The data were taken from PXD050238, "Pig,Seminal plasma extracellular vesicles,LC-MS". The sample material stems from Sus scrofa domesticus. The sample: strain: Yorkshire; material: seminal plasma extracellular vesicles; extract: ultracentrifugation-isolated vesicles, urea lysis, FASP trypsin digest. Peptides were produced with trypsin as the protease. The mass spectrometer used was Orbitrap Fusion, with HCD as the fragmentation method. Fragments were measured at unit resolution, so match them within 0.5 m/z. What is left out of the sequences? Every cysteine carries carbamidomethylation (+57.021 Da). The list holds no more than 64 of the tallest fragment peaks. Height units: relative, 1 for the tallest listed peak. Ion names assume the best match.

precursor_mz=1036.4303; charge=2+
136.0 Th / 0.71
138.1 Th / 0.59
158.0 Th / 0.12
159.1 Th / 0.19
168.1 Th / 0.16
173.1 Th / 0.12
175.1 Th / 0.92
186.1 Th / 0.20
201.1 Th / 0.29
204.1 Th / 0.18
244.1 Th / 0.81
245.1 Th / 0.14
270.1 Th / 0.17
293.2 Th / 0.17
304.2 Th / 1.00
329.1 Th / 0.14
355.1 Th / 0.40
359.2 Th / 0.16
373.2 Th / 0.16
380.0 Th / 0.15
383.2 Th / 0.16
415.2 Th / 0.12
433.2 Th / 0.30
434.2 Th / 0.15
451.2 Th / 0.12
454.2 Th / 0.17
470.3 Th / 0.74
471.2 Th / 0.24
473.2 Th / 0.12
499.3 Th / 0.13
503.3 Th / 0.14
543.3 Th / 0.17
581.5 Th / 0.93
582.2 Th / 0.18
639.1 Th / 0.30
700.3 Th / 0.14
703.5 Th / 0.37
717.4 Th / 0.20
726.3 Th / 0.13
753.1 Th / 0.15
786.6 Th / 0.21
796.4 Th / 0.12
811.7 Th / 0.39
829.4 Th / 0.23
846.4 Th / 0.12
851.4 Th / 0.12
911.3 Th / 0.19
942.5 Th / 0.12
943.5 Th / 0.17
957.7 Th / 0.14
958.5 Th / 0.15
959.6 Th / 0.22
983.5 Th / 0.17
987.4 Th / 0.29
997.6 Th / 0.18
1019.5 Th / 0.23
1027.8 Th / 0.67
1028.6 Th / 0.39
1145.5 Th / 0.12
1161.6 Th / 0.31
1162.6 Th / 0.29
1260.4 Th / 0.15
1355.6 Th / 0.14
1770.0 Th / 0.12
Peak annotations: imm. Y = 136.0, y1 = 175.1, y2 = 304.2, y3-H2O = 415.2, y3 = 433.2, b4 = 451.2, y8++ = 581.5, y9++ = 639.1, y5-NH3 = 700.3, y10++ = 703.5, y5 = 717.4, b7 = 796.4, y12++ = 811.7, y6-NH3 = 829.4, y6 = 846.4, b8 = 911.3, y14++ = 957.7, y7-NH3 = 958.5, p-H2O++ = 1027.8, y8 = 1161.6, y8 iso1 = 1162.6, b11 = 1355.6
Suggested sequence: GTYESEEDWEEQREER - near certain, 99%
Modifications: none
Formula: C85H122N24O37
Calculated monoisotopic mass: 2070.8403 Da
Precursor mass error: +2.8 ppm
Matched intensity: 46%
Cleavages seen: 10 of 15
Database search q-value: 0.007
Measured neutral mass: 2070.846 Da